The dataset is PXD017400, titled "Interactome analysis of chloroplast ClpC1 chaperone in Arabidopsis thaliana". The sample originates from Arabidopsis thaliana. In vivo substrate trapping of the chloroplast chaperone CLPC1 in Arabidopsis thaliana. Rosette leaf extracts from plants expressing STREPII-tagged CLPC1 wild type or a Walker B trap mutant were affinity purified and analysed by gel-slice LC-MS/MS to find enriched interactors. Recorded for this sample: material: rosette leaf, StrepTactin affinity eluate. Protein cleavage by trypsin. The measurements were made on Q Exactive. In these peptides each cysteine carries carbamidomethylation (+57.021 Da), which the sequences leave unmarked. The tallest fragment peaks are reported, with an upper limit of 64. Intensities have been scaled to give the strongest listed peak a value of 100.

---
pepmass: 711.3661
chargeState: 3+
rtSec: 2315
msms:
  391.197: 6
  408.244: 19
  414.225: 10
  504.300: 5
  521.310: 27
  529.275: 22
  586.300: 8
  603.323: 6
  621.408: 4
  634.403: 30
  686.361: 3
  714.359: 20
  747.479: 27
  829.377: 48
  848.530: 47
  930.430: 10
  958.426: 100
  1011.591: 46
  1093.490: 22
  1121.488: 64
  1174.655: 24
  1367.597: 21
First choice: SRAVDGQDEYYTLILNFK
Conf.: confident
Calculated mass: 2131.0586 Da | Share of listed intensity explained: 87% | Bonds covered: 9 of 17 | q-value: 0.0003 | Measured neutral mass: 2131.076 Da | Order not shown by the fragments: S1-D5, L15-K18
Marked peaks: 521.310: y4+; 747.479: y6+; 848.530: y7+; 1011.591: y8+; 1174.655: y9+; 529.275: b5+; 586.300: b6+; 714.359: b7+; 829.377: b8+; 958.426: b9+; 1121.488: b10+; 391.197: y3-NH3+; 1367.597: b12-H2O+; 686.361: a7+; 930.430: a9+; 1093.490: a10+